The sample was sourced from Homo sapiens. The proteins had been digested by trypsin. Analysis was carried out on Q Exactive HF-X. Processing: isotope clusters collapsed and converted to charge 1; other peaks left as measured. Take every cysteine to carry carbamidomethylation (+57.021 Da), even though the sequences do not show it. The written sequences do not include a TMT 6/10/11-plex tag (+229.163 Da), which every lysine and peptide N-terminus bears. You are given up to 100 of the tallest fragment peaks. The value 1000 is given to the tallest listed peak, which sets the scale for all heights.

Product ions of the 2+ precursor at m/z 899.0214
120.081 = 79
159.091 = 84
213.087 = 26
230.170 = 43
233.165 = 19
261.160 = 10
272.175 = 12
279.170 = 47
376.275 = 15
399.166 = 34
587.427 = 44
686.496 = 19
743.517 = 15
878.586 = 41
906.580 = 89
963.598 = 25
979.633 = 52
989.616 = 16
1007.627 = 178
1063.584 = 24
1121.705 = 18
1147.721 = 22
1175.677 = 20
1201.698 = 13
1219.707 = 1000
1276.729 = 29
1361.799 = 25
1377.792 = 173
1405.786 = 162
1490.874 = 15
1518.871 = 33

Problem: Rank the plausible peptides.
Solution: KVGYTPDWIFL - secure, 99%

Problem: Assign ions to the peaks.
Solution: 120.08 is imm(F) | 159.09 is imm(W) | 213.09 is int. PD | 230.17 is cleaved tag | 261.16 is y2-H2O | 279.17 is y2 | 399.17 is int. PDW | 587.43 is b1 | 686.50 is b2 | 743.52 is b3 | 878.59 is a4 | 906.58 is b4 | 979.63 is a5 | 989.62 is b5-H2O | 1007.63 is b5 | 1201.70 is b7-H2O | 1219.71 is b7 | 1377.79 is a8 | 1405.79 is b8 | 1490.87 is a9 | 1518.87 is b9